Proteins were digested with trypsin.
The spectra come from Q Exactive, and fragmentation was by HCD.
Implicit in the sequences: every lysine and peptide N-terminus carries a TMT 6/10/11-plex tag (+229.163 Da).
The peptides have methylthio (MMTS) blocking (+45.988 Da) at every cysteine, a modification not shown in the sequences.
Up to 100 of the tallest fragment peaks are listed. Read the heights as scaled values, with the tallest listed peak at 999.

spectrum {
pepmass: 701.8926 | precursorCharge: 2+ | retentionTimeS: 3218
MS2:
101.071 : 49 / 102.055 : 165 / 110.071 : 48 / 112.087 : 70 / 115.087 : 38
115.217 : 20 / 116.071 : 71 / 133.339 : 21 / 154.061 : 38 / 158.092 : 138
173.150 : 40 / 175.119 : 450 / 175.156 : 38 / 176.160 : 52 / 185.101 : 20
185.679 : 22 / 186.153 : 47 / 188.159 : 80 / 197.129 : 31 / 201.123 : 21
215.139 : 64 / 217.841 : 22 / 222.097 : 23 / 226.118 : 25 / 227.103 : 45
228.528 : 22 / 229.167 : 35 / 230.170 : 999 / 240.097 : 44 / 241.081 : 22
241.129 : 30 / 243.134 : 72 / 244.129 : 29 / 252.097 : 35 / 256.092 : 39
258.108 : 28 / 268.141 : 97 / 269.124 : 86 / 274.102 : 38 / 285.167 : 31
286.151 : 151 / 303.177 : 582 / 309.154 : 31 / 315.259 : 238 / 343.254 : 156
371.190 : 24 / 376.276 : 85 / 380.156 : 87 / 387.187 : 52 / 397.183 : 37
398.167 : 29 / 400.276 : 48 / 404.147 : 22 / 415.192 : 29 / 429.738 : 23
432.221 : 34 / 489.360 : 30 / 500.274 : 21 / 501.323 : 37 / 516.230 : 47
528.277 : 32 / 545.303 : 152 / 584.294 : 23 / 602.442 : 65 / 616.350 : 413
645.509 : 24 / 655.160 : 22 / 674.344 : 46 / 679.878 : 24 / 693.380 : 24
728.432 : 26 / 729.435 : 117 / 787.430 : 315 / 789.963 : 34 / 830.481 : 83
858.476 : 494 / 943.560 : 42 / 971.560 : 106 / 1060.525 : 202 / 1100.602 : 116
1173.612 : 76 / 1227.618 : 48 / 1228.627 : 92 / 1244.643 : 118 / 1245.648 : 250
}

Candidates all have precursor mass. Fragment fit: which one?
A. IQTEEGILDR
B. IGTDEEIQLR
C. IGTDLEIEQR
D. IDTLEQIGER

IGTDLEIEQR, option C. Tally of matched b and y ions: 3 for A, 7 for B, 15 for C and 3 for D.

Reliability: 99%
Peak identities: 175.119 is y1+; 303.177 is y2+; 432.221 is y3+; 545.303 is y4+; 674.344 is y5+; 787.430 is y6+; 1060.525 is y9+; 343.254 is b1+; 400.276 is b2+; 501.323 is b3+; 616.350 is b4+; 729.435 is b5+; 858.476 is b6+; 971.560 is b7+; 1100.602 is b8+; 158.092 is y1-NH3+; 285.167 is y2-H2O+; 286.151 is y2-NH3+; 415.192 is y3-NH3+; 528.277 is y4-NH3+; 315.259 is a1+; 830.481 is a6+; 943.560 is a7+; 693.380 is p-NH3++; 215.139 is internal LE-CO; 240.097 is internal EQ-H2O; 243.134 is internal LE; 256.092 is internal GTD-H2O; 258.108 is internal EQ; 274.102 is internal GTD; 371.190 is internal IEQ; 387.187 is internal GTDL; 101.071 is Q immonium; 102.055 is E immonium; 112.087 is R-NH3 immonium; 230.170 is cleaved tag